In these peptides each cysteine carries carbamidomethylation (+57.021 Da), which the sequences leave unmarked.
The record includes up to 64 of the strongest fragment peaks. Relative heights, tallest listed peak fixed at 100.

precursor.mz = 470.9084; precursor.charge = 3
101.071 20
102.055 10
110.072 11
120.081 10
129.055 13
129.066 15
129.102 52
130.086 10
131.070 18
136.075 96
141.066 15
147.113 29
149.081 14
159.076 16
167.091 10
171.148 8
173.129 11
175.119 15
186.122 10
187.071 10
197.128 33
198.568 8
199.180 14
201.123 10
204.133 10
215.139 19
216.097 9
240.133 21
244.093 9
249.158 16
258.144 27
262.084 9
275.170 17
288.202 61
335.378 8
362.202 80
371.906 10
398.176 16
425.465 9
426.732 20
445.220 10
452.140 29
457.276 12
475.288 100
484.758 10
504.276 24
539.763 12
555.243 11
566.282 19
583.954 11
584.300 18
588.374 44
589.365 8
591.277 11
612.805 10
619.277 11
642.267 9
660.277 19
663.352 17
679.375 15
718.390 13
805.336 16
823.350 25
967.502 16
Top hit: AN(deam)EKESYLLSQK
Probability: 0.99
Formula: C61H99N15O23
Error: -0.3 ppm
Intensity explained: 51%
Measured neutral mass: 1409.703 Da
Residues the ladder does not order: A1-N2, E3-K4, E5-S6
Fragment ions: 101.071 = Imm-Q; 102.055 = Imm-E; 129.102 = y1-18; 130.086 = y1-17; 136.075 = Imm-Y; 147.113 = y1; 159.076 = a2; 173.129 = LS-28 internal; 187.071 = b2; 201.123 = LS internal; 216.097 = SQ internal; 258.144 = y2-17; 275.170 = y2; 362.202 = y3; 457.276 = y4-18; 475.288 = y4; 555.243 = b5-18; 588.374 = y5; 642.267 = b6-18; 660.277 = b6; 805.336 = b7-18; 823.350 = b7; 967.502 = y8

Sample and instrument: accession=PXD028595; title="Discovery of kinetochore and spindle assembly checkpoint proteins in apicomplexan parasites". The specimen is from Plasmodium berghei anka. Sample conditions: strain: ANKA; extract: immunoprecipitation (on-bead digest). The mass spectrometer was Q Exactive HF.